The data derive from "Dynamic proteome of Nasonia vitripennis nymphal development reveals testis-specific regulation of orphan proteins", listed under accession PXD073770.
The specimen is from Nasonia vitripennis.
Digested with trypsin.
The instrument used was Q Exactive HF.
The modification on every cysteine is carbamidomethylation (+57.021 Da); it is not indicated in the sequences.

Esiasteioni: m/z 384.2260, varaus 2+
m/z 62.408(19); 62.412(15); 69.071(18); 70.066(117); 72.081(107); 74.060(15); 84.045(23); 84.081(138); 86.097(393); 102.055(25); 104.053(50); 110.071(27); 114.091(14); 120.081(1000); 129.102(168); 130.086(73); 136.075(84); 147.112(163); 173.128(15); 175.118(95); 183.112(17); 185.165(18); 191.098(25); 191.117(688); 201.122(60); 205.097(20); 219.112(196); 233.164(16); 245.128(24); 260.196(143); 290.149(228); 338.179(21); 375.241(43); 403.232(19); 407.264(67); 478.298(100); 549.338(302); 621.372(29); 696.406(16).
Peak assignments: 84.08: immonium K-NH3, 86.10: immonium L/I, 120.08: immonium F, 129.10: y1-H2O, 130.09: y1-NH3, 147.11: y1, 191.12: a2, 219.11: b2, 260.20: y2, 290.15: b3, 403.23: AAFL internal, 407.26: y3, 478.30: y4, 549.34: y5, 696.41: y6
Possible sequences:
1) AFAAFLK, confident
Formula: C39H58N8O8 | Calculated mass: 766.4378 Da | Precursor mass error: -0.4 ppm | Share of listed intensity explained: 80% | Bond coverage: 6 of 6 | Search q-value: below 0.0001 | From protein: 40S ribosomal protein S19a (100113728, A0A7M7G3M2) | Location: 17-23 | Taxon: Nasonia vitripennis | Precursor neutral mass: 766.437 Da